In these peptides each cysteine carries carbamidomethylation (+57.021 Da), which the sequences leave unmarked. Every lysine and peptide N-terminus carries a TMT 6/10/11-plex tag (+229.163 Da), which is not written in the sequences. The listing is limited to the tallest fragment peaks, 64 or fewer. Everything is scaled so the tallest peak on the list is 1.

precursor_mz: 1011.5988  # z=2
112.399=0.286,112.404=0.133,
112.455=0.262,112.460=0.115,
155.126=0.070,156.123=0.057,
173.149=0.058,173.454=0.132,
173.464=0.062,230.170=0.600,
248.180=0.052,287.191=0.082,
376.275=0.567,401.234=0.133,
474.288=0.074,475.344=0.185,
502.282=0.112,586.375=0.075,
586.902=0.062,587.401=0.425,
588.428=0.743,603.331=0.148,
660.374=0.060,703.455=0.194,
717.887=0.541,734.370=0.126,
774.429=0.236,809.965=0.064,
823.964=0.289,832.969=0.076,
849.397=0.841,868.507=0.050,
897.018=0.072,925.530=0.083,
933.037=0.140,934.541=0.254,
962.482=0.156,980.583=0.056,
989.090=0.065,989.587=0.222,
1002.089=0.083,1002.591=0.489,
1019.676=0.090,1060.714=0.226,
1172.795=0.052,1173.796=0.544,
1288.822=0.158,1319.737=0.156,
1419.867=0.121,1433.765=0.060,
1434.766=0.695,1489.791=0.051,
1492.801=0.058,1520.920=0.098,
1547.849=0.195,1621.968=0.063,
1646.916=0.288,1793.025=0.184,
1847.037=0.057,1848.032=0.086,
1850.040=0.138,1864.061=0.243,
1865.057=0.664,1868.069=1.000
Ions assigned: 376.28: y1 +K, 475.34: y2 +V, 588.43: y3 +L, 703.46: y4 +D, 1060.71: y5 +K, 1173.80: y6 +I, 587.40: y6^2, 1288.82: y7 +D, 1419.87: y8 +M, 1520.92: y9 +T, 1621.97: y10 +T, 868.51: y11^2 +N, 287.19: b1 +G, 401.23: b2 +N, 502.28: b3 +T, 603.33: b4 +T, 734.37: b5 +M, 849.40: b6 +D, 962.48: b7 +I, 1319.74: b8 +K, 660.37: b8^2, 1434.77: b9 +D, 717.89: b9^2, 1547.85: b10 +L, 774.43: b10^2, 1646.92: b11 +V, 823.96: b11^2, 474.29: a3, 1002.59: precursor-18^2, 586.38: internal DIK, 230.17: intact tag
Candidate sequences:
1. GNTTMDIKDLVK: almost certain, 99%
Elemental formula: C80[13C]12H159N18[15N]3O26S
Theoretical neutral mass: 2021.1799 Da
Precursor mass error: +1.5 ppm
Intensity explained: 63%
Source protein: Calcium-binding tyrosine phosphorylation-regulated protein (CABYR, O75952)
Residues whose order the peaks leave open: none

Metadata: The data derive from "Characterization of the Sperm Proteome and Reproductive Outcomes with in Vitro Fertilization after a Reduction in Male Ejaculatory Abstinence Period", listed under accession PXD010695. Species: Homo sapiens. The sample: material: sperm from semen; clinical group: normal. Proteins were proteolysed with trypsin. Data were collected with HCD fragmentation on Orbitrap Fusion.